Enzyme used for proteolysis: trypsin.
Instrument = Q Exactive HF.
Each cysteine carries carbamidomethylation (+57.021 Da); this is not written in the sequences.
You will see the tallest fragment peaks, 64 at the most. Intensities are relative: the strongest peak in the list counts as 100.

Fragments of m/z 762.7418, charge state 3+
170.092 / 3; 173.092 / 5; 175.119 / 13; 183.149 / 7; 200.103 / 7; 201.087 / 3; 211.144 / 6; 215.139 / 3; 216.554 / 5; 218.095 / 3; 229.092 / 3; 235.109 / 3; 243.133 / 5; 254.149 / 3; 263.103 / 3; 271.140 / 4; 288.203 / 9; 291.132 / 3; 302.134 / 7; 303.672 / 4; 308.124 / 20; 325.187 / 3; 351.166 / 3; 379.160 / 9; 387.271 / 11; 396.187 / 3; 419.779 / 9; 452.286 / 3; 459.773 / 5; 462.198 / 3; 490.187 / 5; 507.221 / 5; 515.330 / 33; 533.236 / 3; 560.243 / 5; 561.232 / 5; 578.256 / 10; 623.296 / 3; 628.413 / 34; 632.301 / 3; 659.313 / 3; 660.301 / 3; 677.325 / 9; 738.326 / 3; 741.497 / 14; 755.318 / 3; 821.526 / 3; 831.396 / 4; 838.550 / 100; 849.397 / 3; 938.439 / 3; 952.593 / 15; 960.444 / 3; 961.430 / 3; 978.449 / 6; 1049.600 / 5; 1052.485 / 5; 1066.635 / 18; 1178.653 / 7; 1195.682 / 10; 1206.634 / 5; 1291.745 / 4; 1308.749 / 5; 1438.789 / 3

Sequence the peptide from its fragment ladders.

From precursor m/z 762.7418 and charge 3+, the neutral mass comes to 2285.204 Da.

Beginning at water plus a proton (19.018), read the y ions from the C-terminus:
y1 175.119: +156.101 = R
y2 288.203: +113.084 = L/I
y3 387.271: +99.068 = V
y4 515.330: +128.059 = Q
y5 628.413: +113.083 = L/I
y6 741.497: +113.084 = L/I
y7 838.550: +97.053 = P
y8 952.593: +114.043 = N
y9 1066.635: +114.042 = N
y10 1195.682: +129.047 = E
Last y ion to whole peptide (MH+): 1090.53 = residues left unassigned

From the N-terminus, the b series, with one proton (1.007) as its origin:
b ion 308.124: +307.117 = a gap consistent with C(+57.02) + F
b ion 379.160: +71.036 = A
b ion 507.221: +128.061 = Q
b ion 578.256: +71.035 = A
b ion 677.325: +99.069 = V
b ion 978.449: +301.124 = a gap consistent with D + W

Given the precursor mass, the b ion at 978.449 and the y ion at 1195.682 break bonds that are 113.09 apart: L/I

These steps get as far as [gap 307.117]AQAV[gap 301.124]LENNPLLQVLR, leaving the gaps open. L stands for leucine or isoleucine, which have the same mass.

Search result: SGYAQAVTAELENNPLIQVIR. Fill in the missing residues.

Gap 307.117 -> SGY (307.117)
Gap 301.124 -> TAE (301.127)
Total: 2285.202 Da calculated, 2285.204 Da from the precursor.

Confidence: 0.99
Annotation: 175.119 = y1; 288.203 = y2; 387.271 = y3; 515.330 = y4; 628.413 = y5; 741.497 = y6; 838.550 = y7; 419.779 = y7++; 952.593 = y8; 1066.635 = y9; 1195.682 = y10; 308.124 = b3; 379.160 = b4; 507.221 = b5; 578.256 = b6; 677.325 = b7; 978.449 = b10; 821.526 = y7-NH3; 1049.600 = y9-NH3; 1178.653 = y10-NH3; 1291.745 = y11-NH3; 560.243 = b6-H2O; 561.232 = b6-NH3; 659.313 = b7-H2O; 660.301 = b7-NH3; 831.396 = b9-H2O; 960.444 = b10-H2O; 961.430 = b10-NH3; 351.166 = a4; 173.092 = internal TA; 183.149 = internal PL-CO; 200.103 = internal AQ; 201.087 = internal AE; 211.144 = internal PL; 215.139 = internal EL-CO; 229.092 = internal NN; 235.109 = internal YA; 243.133 = internal EL; 271.140 = internal AQA; 302.134 = internal TAE; 325.187 = internal NPL; 452.286 = internal PLIQ